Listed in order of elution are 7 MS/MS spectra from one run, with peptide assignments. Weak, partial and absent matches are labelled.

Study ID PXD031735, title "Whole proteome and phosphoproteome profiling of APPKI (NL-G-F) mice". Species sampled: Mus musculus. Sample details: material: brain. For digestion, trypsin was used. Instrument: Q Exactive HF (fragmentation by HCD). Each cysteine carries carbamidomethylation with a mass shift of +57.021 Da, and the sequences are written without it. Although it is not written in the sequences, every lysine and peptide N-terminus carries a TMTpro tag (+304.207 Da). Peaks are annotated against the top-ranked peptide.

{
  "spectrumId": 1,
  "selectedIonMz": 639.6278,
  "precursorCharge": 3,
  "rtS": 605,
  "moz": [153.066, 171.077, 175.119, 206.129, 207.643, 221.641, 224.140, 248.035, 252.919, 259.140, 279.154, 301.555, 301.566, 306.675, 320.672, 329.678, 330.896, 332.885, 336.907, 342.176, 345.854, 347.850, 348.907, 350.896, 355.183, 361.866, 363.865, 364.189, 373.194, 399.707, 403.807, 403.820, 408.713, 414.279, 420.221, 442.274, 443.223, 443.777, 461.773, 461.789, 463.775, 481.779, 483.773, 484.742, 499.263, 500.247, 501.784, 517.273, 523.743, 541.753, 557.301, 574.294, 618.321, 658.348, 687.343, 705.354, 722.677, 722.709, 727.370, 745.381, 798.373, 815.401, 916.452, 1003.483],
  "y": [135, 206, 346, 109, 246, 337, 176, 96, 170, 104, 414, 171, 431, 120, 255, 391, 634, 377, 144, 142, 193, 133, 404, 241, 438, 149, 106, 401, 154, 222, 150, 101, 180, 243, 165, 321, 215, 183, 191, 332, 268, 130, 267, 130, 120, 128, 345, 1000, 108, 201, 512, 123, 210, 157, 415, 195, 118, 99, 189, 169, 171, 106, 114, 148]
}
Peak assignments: y1+ (175.12), b1++ (221.64), y5++ (259.14), b2++ (279.15), b3-H2O++ (320.67), b3++ (329.68), b4-H2O++ (364.19), b4++ (373.19), b5-H2O++ (399.71), b5++ (408.71), a1+ (414.28), y4+ (420.22), b1+ (442.27), b6-H2O++ (443.22), y5-H2O+ (499.26), y5-NH3+ (500.25), y5+ (517.27), b2+ (557.30), y6+ (618.32), b3+ (658.35), y7-H3PO4+ (687.34), b4-H2O+ (727.37), b4+ (745.38), y8-H3PO4+ (815.40), y9-H3PO4+ (916.45), y10-H3PO4+ (1003.48)
Candidate: HDTSASTQS(+79.97)TPASSR
Confidence: possible
Close rivals: HDTSAS(+79.97)TQSTPASSR (unlikely); HDTSAST(+79.97)QSTPASSR (unlikely); HDTSASTQST(+79.97)PASSR (unlikely)
Too few site-determining ions to place the modification firmly.
Protein's organism: Mus musculus

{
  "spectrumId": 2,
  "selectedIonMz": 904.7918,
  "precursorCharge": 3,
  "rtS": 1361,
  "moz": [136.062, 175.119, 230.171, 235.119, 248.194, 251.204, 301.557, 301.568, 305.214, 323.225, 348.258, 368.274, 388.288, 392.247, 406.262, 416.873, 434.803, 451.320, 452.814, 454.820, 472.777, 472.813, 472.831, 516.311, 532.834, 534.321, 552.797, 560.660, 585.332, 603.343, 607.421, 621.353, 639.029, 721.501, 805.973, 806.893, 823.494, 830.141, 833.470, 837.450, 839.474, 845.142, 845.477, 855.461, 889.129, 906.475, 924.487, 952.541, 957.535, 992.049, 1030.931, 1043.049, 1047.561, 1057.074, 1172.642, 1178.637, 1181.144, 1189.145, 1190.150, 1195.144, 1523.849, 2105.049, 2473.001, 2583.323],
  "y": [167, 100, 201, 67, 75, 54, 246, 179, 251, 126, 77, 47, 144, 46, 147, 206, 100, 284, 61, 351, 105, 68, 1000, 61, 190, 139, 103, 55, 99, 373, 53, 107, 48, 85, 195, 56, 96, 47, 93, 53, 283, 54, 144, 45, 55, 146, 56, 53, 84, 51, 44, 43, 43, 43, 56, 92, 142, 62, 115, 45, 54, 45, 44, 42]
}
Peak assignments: tag ion (305.21), b1+ (406.26), y1+ (451.32), b2-H2O+ (516.31), b2+ (534.32), b3-H3PO4+ (603.34), y2+ (607.42), y8++ (805.97), y4+ (823.49), b5-H3PO4+ (837.45), y5+ (952.54), y11-H3PO4++ (957.54)
Candidate: TQS(+79.97)PHS(+79.97)PKEESERK
Confidence: confident
Elemental formula: C91[13C]21H187N25[15N]6O41P2
Precursor mass error: +1.2 ppm
Share of listed intensity explained: 23%
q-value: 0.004
Protein's organism: Mus musculus

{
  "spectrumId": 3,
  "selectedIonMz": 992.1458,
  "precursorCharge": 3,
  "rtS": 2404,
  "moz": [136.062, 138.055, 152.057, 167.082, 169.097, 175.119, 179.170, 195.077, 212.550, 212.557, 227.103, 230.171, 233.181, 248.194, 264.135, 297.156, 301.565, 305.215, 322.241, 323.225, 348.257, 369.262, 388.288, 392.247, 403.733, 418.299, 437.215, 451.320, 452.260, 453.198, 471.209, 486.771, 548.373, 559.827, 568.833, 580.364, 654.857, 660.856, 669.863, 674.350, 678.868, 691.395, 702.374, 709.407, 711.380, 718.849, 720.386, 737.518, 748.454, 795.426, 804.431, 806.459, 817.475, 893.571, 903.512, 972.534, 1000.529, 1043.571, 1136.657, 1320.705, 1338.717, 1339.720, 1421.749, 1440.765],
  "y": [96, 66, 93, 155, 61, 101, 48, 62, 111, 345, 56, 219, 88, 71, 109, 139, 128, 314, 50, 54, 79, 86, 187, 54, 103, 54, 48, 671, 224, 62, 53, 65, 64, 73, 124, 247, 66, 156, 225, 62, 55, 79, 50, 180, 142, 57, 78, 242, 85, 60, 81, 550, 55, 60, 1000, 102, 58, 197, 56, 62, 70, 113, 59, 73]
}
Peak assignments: internal-PA (169.10), internal-PE (227.10), internal-PAQ (297.16), tag ion (305.22), b1++ (369.26), y4++ (403.73), y1+ (451.32), y5++ (452.26), internal-PPEE (453.20), y6-H3PO4++ (486.77), b5-H3PO4++ (568.83), y2+ (580.36), b7-H3PO4++ (669.86), y3-H2O+ (691.40), y3+ (709.41), b7++ (718.85), b8-H3PO4++ (720.39), b1+ (737.52), b10-H3PO4++ (804.43), y4+ (806.46), b3-H3PO4+ (893.57), y5+ (903.51), y6-H3PO4+ (972.53), y7-H3PO4+ (1043.57), b5-H3PO4+ (1136.66), b7-H3PO4+ (1338.72), y10-H3PO4+ (1339.72), y11-H3PO4+ (1440.77)
Candidate: KSS(+79.97)QDSDTPAQAS(+79.97)PPEEK
Confidence: likely
Close rivals: KS(+79.97)SQDSDTPAQAS(+79.97)PPEEK (unlikely)
Too few site-determining ions to place the modification firmly.
Protein's organism: Mus musculus

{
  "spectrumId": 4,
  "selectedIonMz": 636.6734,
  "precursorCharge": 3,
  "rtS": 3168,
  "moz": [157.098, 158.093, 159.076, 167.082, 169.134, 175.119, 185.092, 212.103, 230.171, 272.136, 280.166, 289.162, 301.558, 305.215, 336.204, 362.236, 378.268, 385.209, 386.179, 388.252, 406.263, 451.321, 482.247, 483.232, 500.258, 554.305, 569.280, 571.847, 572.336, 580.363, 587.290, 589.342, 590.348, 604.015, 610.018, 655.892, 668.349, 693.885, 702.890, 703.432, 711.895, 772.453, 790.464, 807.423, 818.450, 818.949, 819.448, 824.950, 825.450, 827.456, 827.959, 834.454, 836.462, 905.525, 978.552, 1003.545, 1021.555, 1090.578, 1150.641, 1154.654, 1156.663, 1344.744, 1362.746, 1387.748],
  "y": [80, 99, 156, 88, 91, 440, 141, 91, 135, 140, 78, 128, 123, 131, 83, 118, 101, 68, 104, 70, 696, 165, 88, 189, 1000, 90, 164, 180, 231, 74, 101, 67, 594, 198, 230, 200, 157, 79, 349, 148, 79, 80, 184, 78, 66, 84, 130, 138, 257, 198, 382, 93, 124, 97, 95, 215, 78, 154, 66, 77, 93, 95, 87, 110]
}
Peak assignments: internal-PS-CO (157.10), y1-NH3+ (158.09), internal-PS-H2O (167.08), y1+ (175.12), internal-PS (185.09), internal-PN (212.10), y2-NH3+ (272.14), y2+ (289.16), tag ion (305.22), a1+ (378.27), internal-PSIS (385.21), y3-NH3+ (386.18), b1+ (406.26), y4-H2O+ (482.25), y4-NH3+ (483.23), y4+ (500.26), y10-H3PO4++ (554.31), y5-H3PO4+ (569.28), b8++ (571.85), b3-H2O+ (572.34), b3+ (590.35), parent-H3PO4+++ (604.02), b10-H3PO4++ (655.89), y6-H3PO4+ (668.35), y13-H3PO4++ (702.89), b4+ (703.43), b5-H2O+ (772.45), b5+ (790.46)
Candidate: TPSISPVRVS(+79.97)PNNR
Confidence: confident
Elemental formula: C72[13C]7H136N23[15N]2O27P
Precursor mass error: +1.7 ppm
Share of listed intensity explained: 59%
Protein's organism: Mus musculus

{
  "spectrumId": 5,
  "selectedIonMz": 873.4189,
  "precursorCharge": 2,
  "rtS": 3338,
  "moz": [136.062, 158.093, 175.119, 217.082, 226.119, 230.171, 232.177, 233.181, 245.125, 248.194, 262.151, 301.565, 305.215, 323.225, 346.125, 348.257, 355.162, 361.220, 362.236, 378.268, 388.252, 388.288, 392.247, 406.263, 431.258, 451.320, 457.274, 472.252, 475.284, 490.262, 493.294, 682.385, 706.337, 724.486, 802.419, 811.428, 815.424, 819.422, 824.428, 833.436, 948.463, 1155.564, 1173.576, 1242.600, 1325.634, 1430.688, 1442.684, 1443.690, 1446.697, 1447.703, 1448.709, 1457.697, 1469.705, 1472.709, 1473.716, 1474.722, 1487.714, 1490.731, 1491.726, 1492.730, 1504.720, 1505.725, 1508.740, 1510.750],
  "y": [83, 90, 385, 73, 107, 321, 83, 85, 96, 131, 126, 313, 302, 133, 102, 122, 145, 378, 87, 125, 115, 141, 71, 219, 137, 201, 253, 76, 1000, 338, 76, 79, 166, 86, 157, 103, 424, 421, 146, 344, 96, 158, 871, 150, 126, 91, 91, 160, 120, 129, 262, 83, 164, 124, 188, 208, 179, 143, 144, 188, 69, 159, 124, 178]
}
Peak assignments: y1-NH3+ (158.09), y1+ (175.12), internal-SE (217.08), internal-PQ (226.12), y2-NH3+ (245.13), y2+ (262.15), tag ion (305.22), internal-SEE (346.13), internal-PQE (355.16), y3+ (361.22), a1+ (378.27), b1+ (406.26), y4-H2O+ (472.25), b2-H3PO4+ (475.28), y4+ (490.26), y6+ (706.34), y7+ (819.42), parent-H3PO4++ (824.43), y8+ (948.46), y10-H2O+ (1155.56), y10+ (1173.58), y11-H3PO4+ (1242.60)
Candidate: TS(+79.97)PQELSEEVSR
Confidence: confident
Elemental formula: C63[13C]7H118N17[15N]2O30P
Precursor mass error: +1.6 ppm
Share of listed intensity explained: 46%
Protein's organism: Mus musculus

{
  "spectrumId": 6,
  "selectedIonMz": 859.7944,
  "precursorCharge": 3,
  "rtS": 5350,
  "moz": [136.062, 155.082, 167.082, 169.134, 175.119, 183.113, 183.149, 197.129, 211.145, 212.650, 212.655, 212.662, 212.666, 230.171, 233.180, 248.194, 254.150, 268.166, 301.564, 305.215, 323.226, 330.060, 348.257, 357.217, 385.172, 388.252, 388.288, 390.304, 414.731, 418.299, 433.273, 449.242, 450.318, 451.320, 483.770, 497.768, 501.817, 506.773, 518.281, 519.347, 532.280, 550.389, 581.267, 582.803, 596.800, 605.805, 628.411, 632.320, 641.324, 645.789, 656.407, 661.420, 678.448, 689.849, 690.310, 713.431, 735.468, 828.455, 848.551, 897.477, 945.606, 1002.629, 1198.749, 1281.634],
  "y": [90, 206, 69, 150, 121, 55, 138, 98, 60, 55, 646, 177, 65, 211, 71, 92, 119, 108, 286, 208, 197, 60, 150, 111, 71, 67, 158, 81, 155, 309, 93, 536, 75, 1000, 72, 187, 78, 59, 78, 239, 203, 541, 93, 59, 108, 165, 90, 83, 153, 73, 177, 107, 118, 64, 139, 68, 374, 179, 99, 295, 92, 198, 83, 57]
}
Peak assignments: internal-GP (155.08), internal-PV-CO (169.13), internal-PL-CO (183.15), internal-PV (197.13), internal-PL (211.15), internal-PVG (254.15), internal-APV (268.17), tag ion (305.22), b4++ (357.22), internal-PSEA (385.17), a1+ (390.30), b5++ (414.73), b1+ (418.30), b6-H3PO4++ (449.24), y1+ (451.32), b7-H3PO4++ (497.77), y7++ (501.82), b2+ (519.35), y2+ (550.39), b8-H2O++ (581.27), b9-H3PO4++ (605.81), a3+ (628.41), b10-H3PO4++ (641.32), b9-H2O++ (645.79), b3+ (656.41), y3-NH3+ (661.42), y3+ (678.45), b11-H3PO4++ (689.85), b10++ (690.31), b4+ (713.43), y4+ (735.47), b5+ (828.46), y5+ (848.55), b6-H3PO4+ (897.48), y6+ (945.61), y7+ (1002.63), y9+ (1198.75), b10-H3PO4+ (1281.63)
Candidate: LTHGDS(+79.97)PSEAPVGPLGQVK
Confidence: confident
Elemental formula: C98[13C]14H184N25[15N]4O37P
Precursor mass error: +4.5 ppm
Share of listed intensity explained: 67%
Protein's organism: Mus musculus

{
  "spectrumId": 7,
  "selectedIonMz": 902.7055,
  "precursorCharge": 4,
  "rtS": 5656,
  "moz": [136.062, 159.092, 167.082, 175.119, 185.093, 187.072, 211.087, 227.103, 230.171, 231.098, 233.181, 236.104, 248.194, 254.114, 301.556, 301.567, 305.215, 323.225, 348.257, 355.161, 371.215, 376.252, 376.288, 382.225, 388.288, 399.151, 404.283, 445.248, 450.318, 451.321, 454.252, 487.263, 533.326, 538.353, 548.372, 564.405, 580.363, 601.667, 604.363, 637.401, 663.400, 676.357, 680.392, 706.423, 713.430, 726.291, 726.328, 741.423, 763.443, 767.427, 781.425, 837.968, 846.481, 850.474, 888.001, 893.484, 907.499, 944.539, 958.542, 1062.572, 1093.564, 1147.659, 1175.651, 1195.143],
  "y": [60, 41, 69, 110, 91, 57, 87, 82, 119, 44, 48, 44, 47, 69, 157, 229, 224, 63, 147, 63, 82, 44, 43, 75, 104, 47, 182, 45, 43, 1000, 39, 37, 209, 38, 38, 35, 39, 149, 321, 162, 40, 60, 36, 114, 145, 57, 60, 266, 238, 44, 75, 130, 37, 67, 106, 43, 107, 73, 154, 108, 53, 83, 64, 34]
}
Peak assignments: Imm-W (159.09), internal-PS-H2O (167.08), internal-PS (185.09), internal-EG (187.07), internal-PE (227.10), internal-TE (231.10), tag ion (305.22), b4++ (371.22), a1+ (376.29), y4-H3PO4++ (382.23), b1+ (404.28), y1+ (451.32), y6-H3PO4++ (454.25), b2+ (533.33), b13+++ (601.67), b3+ (604.36), y2+ (637.40), b9++ (676.36), y3-H3PO4+ (706.42), a4+ (713.43), b4+ (741.42), y4-H3PO4+ (763.44), b11++ (781.43), b12++ (837.97), y5-H3PO4+ (850.47), b13-NH3++ (893.48), y6-H3PO4+ (907.50), b14++ (958.54), y8-H3PO4+ (1093.56)
Candidate: VEAHPENNRPIIQIPSSTEGEGSGS(+79.97)WK
Confidence: confident
Elemental formula: C141[13C]14H246N39[15N]4O53P
Precursor mass error: -1.0 ppm
Share of listed intensity explained: 64%
Protein's organism: Mus musculus